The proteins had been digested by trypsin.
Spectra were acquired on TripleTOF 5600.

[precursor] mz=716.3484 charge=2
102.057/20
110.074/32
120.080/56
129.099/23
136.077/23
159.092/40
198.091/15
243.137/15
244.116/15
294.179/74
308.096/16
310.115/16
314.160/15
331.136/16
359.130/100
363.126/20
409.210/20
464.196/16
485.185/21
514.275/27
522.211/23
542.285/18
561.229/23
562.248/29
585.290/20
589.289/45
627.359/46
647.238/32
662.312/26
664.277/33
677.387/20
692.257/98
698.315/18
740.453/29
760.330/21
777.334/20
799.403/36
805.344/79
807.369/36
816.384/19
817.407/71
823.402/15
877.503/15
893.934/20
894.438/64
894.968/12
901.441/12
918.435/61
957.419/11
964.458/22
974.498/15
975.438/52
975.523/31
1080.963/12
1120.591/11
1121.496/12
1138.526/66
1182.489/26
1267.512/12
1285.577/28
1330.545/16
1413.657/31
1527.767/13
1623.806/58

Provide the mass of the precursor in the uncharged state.
Taking the proton mass 1.00728 off the m/z and then multiplying by 2 gives 1430.682 Da.

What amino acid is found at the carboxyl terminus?
K, lysine.

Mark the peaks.
102.06 -> imm. E, 110.07 -> imm. H, 120.08 -> imm. F, 136.08 -> imm. Y, 294.18 -> y2, 514.28 -> y4, 627.36 -> y5, 692.26 -> b6, 805.34 -> b7, 877.50 -> y7, 918.44 -> b8, 974.50 -> y8-NH3, 975.44 -> b9, 1120.59 -> y9, 1121.50 -> b10-NH3, 1138.53 -> b10, 1285.58 -> b11

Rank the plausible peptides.
* (-17.03)-QAEENHLLGYFK - 99%

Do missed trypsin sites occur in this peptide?
Missed cleavages: none.